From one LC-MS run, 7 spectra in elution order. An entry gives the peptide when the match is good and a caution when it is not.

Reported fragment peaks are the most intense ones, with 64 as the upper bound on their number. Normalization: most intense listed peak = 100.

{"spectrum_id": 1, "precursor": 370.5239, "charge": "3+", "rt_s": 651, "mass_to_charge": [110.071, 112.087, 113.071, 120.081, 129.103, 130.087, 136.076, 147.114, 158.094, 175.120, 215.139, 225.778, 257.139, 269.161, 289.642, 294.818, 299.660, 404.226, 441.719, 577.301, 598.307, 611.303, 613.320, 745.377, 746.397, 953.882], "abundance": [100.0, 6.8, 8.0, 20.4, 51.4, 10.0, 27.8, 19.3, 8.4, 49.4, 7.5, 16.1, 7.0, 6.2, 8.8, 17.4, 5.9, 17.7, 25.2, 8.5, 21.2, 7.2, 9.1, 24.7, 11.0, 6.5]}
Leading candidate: unknown

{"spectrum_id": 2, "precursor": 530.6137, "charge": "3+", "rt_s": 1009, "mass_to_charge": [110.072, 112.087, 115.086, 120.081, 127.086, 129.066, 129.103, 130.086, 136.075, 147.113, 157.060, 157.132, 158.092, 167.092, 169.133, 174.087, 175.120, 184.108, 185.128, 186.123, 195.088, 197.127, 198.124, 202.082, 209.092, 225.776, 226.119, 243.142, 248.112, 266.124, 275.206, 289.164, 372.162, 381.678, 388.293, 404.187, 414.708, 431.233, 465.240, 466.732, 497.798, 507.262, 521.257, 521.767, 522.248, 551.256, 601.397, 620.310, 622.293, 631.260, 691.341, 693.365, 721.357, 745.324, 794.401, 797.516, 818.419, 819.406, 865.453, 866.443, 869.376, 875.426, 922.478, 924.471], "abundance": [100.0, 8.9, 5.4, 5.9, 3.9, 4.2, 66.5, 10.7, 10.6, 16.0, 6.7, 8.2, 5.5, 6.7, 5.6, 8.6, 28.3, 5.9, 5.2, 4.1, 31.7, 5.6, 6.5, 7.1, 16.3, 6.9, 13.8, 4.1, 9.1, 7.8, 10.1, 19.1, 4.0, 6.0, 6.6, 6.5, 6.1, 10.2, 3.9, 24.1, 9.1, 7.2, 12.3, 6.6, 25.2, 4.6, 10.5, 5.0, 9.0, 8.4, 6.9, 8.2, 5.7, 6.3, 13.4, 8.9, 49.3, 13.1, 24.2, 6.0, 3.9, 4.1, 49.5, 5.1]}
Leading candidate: unassigned

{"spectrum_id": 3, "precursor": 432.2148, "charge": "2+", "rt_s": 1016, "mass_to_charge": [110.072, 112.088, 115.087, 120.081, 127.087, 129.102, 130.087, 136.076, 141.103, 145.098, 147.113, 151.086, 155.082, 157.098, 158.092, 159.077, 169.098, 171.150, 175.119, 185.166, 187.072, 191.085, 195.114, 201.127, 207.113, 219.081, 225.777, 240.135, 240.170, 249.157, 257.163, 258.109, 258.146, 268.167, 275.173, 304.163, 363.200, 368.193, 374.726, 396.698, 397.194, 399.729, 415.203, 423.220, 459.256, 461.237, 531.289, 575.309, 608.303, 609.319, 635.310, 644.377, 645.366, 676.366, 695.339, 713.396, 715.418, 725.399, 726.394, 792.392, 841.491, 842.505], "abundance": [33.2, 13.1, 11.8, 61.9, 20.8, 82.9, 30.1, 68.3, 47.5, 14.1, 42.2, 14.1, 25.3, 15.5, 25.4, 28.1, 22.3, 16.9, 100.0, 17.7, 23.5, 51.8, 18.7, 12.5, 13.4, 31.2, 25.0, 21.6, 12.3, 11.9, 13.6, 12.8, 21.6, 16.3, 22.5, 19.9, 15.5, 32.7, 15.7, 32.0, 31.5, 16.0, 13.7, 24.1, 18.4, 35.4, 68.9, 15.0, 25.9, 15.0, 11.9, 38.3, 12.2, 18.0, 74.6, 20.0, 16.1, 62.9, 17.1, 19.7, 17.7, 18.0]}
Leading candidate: APSFGEQK
Match probability: 95%
Molecular formula: C38H58N10O13; Calculated mass: 862.4185 Da; Error: -4.0 ppm; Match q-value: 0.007
Annotated peaks:
120.081 → immonium F
129.102 → y1-H2O
130.087 → y1-NH3
141.103 → a2
147.113 → y1
151.086 → b2-H2O
169.098 → b2
257.163 → y2-H2O
258.146 → y2-NH3
275.173 → y2
396.698 → y7 2+
461.237 → y4
608.303 → y5
695.339 → y6
792.392 → y7

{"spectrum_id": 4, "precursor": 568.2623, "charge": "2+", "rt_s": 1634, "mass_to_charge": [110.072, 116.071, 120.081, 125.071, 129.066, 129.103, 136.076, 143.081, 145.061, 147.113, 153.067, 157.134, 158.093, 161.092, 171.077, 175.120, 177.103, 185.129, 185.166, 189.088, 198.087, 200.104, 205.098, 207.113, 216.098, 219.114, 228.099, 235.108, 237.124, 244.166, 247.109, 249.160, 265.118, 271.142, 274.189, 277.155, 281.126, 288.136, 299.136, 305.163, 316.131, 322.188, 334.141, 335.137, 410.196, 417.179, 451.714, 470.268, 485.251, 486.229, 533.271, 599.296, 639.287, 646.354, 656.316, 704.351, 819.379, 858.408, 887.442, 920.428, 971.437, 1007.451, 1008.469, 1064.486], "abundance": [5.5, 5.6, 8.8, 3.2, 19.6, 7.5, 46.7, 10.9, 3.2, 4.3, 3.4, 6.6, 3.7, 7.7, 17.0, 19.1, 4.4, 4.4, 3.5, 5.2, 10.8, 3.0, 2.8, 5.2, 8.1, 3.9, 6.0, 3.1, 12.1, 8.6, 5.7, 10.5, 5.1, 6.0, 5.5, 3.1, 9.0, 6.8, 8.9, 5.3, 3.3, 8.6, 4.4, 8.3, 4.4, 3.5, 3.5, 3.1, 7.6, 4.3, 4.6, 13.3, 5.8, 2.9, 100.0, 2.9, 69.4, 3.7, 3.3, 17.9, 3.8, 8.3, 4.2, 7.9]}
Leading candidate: none found

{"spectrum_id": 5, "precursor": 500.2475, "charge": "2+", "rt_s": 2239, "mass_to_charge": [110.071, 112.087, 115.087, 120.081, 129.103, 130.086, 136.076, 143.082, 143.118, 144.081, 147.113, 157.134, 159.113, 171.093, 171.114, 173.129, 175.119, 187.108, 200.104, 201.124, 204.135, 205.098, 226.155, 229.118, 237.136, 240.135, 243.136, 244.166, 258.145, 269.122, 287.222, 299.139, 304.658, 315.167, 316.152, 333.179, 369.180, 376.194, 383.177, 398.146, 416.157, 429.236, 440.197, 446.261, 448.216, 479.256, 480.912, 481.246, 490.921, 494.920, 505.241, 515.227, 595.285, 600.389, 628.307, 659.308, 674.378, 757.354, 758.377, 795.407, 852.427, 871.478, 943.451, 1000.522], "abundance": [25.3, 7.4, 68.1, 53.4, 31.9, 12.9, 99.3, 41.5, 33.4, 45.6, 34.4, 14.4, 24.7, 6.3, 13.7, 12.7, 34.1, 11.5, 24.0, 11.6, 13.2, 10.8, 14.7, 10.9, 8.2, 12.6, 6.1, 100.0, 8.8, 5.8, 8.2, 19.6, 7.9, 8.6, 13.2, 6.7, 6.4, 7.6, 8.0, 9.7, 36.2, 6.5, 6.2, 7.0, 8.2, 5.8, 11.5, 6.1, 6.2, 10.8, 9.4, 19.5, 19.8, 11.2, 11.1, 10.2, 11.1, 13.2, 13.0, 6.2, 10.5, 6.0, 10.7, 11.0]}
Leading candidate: FGSIFSADR
Match probability: 80%
Annotated peaks:
112.087 → immonium R-NH3
120.081 → immonium F
175.119 → y1
205.098 → b2
448.216 → y4
595.285 → y5
795.407 → y7
852.427 → y8

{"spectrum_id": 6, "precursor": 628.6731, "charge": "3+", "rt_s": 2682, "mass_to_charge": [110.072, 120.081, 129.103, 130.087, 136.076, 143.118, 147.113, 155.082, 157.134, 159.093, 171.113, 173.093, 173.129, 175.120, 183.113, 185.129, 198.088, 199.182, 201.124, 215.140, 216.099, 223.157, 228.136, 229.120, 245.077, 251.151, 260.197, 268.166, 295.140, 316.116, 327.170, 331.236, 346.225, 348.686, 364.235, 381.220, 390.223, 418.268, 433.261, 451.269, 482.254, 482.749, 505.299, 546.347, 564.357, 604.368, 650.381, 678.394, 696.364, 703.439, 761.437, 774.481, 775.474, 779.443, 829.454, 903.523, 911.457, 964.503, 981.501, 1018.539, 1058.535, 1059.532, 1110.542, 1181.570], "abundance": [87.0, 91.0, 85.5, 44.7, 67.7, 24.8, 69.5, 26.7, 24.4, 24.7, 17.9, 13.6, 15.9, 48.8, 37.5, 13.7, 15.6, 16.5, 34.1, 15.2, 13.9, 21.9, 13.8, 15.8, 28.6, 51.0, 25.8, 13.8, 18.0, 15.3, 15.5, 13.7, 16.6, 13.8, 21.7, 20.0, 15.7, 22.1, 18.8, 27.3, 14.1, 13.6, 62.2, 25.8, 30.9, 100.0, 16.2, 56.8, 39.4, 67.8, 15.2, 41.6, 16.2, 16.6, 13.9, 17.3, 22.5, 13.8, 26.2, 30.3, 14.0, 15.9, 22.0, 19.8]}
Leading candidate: no reliable match

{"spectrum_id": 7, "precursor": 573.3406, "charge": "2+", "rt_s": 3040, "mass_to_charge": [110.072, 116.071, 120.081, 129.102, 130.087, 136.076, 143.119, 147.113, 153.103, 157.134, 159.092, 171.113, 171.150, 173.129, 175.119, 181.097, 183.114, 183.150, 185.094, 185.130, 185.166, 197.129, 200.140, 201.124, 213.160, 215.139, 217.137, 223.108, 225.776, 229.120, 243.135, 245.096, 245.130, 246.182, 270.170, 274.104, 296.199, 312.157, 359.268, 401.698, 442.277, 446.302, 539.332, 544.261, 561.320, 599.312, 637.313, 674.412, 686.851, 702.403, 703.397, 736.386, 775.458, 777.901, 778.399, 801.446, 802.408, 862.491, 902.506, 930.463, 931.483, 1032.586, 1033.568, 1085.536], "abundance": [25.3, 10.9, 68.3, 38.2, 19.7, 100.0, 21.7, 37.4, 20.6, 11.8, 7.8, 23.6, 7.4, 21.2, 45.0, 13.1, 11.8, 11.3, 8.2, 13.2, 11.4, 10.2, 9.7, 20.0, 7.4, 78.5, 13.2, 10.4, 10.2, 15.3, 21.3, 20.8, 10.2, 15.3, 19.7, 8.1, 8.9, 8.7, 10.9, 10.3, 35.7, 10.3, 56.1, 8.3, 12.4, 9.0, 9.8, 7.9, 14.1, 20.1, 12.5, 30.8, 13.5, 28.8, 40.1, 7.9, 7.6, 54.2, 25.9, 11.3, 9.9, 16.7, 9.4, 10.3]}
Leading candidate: LGISTIDSLVK
Match probability: 99%
Molecular formula: C51H92N12O17; Calculated mass: 1144.6703 Da; Error: -3.2 ppm; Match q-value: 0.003
Annotated peaks:
129.102 → y1-H2O
130.087 → y1-NH3
143.119 → a2
147.113 → y1
153.103 → b2-H2O
171.113 → b2
246.182 → y2
359.268 → y3
446.302 → y4
674.412 → y6
775.458 → y7
862.491 → y8

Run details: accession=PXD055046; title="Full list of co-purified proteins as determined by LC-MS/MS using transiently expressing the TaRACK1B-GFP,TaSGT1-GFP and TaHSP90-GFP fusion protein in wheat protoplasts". Taxonomy: Triticum aestivum. The sample: material: protoplasts; genotype: transient expression of TaSGT1-GFP; treatment: bait TaSGT1-GFP; time: 16 h after transfection; extract: immunoprecipitation eluate. Cleaved with trypsin. Which fragmentation method? HCD.